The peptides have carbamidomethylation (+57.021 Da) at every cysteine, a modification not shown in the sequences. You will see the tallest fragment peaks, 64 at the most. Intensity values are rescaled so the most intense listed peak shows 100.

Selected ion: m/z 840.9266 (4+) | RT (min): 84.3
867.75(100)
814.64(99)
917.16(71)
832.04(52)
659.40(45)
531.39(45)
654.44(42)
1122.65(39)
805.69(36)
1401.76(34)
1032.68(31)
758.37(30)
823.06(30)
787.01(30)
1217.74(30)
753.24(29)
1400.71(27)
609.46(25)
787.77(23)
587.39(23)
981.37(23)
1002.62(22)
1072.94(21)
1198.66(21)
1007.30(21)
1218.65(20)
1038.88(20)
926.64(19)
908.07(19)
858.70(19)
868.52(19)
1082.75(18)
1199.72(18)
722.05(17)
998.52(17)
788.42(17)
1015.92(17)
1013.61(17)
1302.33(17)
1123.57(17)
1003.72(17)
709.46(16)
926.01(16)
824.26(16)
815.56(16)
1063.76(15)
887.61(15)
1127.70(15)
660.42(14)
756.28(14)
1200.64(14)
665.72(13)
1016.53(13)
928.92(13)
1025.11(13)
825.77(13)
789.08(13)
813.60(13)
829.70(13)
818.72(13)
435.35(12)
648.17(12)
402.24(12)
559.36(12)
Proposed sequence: SETIRPELSNASDKVASASSLSQDEVKELNR
Estimated confidence: 99%
PTMs: none | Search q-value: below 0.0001 | Protein: HTH-type transcriptional regulator MgrA (mgrA, P0C1S0) | Position in protein: 102-132 | Precursor neutral mass: 3359.677 Da | Stretches of unproven order: S1-R5, P6-E7, A18-L21, S22-Q23, L29-R31
Explained peaks:
y3	402.24
y4	531.39
a5	559.36
b5	587.39
y10++	609.46
y18+++	654.44
y5	659.40
y5 isotope	660.42
y20+++	722.05
y6	758.37
y14++	788.42
b15-H2O++	805.69
b7	813.60
b15++	814.64
b24+++	825.77
y15++	832.04
y16++	867.75
y7	887.61
y17++	917.16
b8	926.64
y18++	981.37
y8	1002.62
y8 isotope	1003.72
b9	1013.61
y19++	1038.88
b21-H2O++	1063.76
b10	1127.70
b11	1198.66
b11 isotope	1199.72
y10	1217.74
y10 isotope	1218.65
b25++	1302.33
b13	1400.71

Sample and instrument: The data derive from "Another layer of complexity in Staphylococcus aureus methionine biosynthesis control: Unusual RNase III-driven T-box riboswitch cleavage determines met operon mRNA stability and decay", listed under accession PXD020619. Source species: Staphylococcus aureus subsp. aureus str. Newman. Digestion of the proteins employed trypsin. Fragmentation used: CID. Fragment masses are of low resolution, good to about 0.5 m/z.